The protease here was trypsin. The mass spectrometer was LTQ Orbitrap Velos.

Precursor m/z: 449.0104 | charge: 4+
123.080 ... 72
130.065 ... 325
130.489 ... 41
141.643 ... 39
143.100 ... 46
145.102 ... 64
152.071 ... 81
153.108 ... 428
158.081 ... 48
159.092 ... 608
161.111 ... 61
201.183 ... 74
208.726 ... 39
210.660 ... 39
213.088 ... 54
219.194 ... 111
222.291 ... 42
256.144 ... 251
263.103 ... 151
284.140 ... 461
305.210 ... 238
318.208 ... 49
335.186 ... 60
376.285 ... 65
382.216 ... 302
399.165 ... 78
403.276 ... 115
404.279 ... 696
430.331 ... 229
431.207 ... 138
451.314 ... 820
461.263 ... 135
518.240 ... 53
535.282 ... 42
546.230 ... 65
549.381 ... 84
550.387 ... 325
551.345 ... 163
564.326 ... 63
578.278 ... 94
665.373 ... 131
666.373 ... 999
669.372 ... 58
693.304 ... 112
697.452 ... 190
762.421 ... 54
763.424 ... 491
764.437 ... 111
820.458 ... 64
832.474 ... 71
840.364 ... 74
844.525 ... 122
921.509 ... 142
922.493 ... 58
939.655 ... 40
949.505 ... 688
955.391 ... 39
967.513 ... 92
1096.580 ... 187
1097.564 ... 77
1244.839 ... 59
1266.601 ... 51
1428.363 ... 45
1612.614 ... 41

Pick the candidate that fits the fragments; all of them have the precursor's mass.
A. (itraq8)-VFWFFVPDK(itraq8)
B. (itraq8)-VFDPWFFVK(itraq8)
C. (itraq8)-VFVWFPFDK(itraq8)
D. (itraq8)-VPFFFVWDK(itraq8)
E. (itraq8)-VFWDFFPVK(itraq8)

Answer: B
Matching the b and y ions to the spectrum gives 3 for A, 11 for B, 3 for C, 2 for D and 4 for E.

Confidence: very high, 99%
Explained peaks: 451.314 [y1], 550.387 [y2], 697.452 [y3], 844.525 [y4], 564.326 [y6²⁺], 404.279 [b1], 551.345 [b2], 666.373 [b3], 763.424 [b4], 949.505 [b5], 1096.580 [b6], 376.285 [a1], 921.509 [a5], 213.088 [int. DP], 256.144 [int. PW-CO], 263.103 [int. FD], 284.140 [int. PW], 399.165 [int. DPW], 431.207 [int. PWF], 546.230 [int. FDPW], 159.092 [Imm-W], 305.210 [whole tag]